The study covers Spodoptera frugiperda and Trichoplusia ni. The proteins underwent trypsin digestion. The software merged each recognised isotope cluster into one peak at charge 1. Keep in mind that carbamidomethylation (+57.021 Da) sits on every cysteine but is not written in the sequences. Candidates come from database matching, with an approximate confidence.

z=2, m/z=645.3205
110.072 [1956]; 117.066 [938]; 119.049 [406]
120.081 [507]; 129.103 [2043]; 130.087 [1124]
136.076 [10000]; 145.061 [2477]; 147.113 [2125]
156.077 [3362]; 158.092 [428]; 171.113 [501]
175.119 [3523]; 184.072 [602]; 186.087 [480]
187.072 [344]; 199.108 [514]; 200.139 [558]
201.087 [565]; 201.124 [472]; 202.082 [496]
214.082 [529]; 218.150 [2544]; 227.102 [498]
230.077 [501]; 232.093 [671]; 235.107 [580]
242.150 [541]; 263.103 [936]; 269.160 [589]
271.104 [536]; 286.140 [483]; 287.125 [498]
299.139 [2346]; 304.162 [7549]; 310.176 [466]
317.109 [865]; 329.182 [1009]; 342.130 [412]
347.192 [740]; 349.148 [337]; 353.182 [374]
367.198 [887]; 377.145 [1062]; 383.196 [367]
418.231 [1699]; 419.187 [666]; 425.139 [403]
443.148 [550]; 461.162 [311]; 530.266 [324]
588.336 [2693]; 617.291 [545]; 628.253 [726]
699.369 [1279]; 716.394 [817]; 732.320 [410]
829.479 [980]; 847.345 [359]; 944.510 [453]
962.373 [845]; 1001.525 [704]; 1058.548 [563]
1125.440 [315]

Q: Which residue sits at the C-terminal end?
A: K = lysine.

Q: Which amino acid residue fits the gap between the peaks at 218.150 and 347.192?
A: The gap amounts to 129.042; the matching residue is glutamate (E) at residue mass 129.043.

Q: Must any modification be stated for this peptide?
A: No, none to report.

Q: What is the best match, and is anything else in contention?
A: SGSGGDLQGLAEAK
Est. probability: 0.99
Not ruled out: nothing close

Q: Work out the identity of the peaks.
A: a2 = 117.066, y1-H2O = 129.103, y1-NH3 = 130.087, b2 = 145.061, y1 = 147.113, int. GSG-H2O = 184.072, y2-H2O = 200.139, y2-NH3 = 201.124, int. GSG = 202.082, b3-H2O = 214.082, y2 = 218.150, int. GGD = 230.077, b3 = 232.093, int. GLA = 242.150, b4-H2O = 271.104, int. GDL = 286.140, int. SGGD = 317.109, y3-H2O = 329.182, y3 = 347.192, y4 = 418.231, b6-H2O = 443.148, b6 = 461.162, y6 = 588.336, y7-NH3 = 699.369, y7 = 716.394, y8 = 829.479, y9 = 944.510, y10 = 1001.525, y11 = 1058.548

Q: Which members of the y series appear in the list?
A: y1, y2, y3, y4, y6, y7, y8, y9, y10 and y11.